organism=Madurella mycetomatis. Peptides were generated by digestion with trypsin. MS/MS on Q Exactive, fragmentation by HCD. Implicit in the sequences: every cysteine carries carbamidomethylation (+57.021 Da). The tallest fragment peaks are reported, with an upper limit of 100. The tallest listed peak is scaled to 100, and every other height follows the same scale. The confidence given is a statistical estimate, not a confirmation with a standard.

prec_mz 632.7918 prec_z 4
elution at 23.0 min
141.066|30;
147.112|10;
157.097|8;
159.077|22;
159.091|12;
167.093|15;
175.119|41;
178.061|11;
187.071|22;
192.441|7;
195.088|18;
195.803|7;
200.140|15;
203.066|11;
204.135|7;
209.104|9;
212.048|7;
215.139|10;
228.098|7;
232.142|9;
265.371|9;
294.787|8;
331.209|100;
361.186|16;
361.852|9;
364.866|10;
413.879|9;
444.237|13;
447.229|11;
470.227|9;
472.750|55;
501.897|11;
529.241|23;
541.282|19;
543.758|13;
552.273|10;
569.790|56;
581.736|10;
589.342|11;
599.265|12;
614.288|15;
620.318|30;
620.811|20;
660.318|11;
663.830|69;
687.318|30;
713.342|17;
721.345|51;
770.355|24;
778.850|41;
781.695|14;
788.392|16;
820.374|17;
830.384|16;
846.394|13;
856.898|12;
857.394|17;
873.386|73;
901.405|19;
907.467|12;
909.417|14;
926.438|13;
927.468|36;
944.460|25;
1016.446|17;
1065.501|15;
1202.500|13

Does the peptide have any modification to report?
Negative.

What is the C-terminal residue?
Arginine, written R.

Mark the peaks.
y1+ +R 175.119
y2+ +G 232.142
y3+ +V 331.209
y7+ 788.392
y8++ +V 444.237
y9++ +G 472.750
y10++ +H 541.282
y10+++ 361.186
y11++ +G 569.790
y12++ +T 620.318
y12+++ 413.879
y13++ +S 663.830
y14++ +D 721.345
y15++ +D 778.850
y17++ +GV 856.898
b2+ +AD 187.071
b5+ +ADR 529.241
b8+ +WTG 873.386
b11+ +VDD 1202.500
y9-NH3+ 927.468
y15-NH3++ 770.355
a2+ 159.077
int(GV) 157.097
int(GH-CO) 167.093
int(GH) 195.088
int(DS) 203.066
W immonium 159.091
y17++ 13C 857.394

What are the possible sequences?
ADADRWTGVDDSTGHGVGREDVGR (confidence 99%)

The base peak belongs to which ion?
Ion: y3+. m/z: 331.209. Corresponds to the last 3 residues (VGR), charge 1+.

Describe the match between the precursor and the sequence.
-2.2 ppm, based on a calculated m/z of 632.7932.

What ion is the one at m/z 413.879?
The peak at m/z 413.879 comes from y12+++, that is, the last 12 residues (TGHGVGREDVGR), charge 3+.

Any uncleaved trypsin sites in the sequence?
Missed cleavages: 2; C-terminal to R5 and R19.